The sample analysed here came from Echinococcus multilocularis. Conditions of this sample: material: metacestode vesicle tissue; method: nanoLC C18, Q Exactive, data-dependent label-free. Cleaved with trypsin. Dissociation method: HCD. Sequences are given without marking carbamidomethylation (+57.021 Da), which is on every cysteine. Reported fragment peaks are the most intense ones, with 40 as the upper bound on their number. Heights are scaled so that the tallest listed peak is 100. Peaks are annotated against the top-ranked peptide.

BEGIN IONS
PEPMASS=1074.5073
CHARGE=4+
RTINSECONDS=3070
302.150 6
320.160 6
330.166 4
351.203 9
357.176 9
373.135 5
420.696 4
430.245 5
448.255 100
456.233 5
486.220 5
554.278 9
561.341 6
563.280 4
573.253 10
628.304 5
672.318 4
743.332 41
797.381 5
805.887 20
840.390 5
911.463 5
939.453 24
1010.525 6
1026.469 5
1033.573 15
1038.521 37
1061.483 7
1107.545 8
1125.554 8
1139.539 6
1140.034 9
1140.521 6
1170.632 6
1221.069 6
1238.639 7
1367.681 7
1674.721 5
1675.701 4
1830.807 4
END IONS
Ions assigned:
m/z 302.150: PFG internal
m/z 320.160: YGV internal
m/z 330.166: SLE internal
m/z 351.203: y3
m/z 357.176: LEN internal
m/z 373.135: ENE internal
m/z 420.696: b8++
m/z 430.245: y4-H2O
m/z 448.255: y4
m/z 486.220: LENE internal
m/z 554.278: b11-H2O++
m/z 561.341: y5
m/z 563.280: b11++
m/z 628.304: b6
m/z 743.332: b7
m/z 797.381: b15-NH3++
m/z 805.887: b15++
m/z 840.390: b8
m/z 911.463: a9
m/z 939.453: b9
m/z 1010.525: a10
m/z 1033.573: y9
m/z 1038.521: b10
m/z 1061.483: y19++
m/z 1107.545: b11-H2O
m/z 1125.554: b11
m/z 1139.539: y21++
m/z 1140.034: y21++ 13C
m/z 1170.632: y10
m/z 1221.069: y22++
m/z 1238.639: b12
m/z 1367.681: b13
ID: AGIRDDDPVVSLENELMYGVAMDTSDEAMHPDFLIPFGK - 0.90
Modifications: none; Precursor mass error: +2.2 ppm; Matched intensity: 90%; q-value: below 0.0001; Protein: Pyruvate dehydrogenase E1 component subunit beta (EmuJ_000956200, A0A068YHS6); Taxon: Echinococcus multilocularis; Measured neutral mass: 4294.000 Da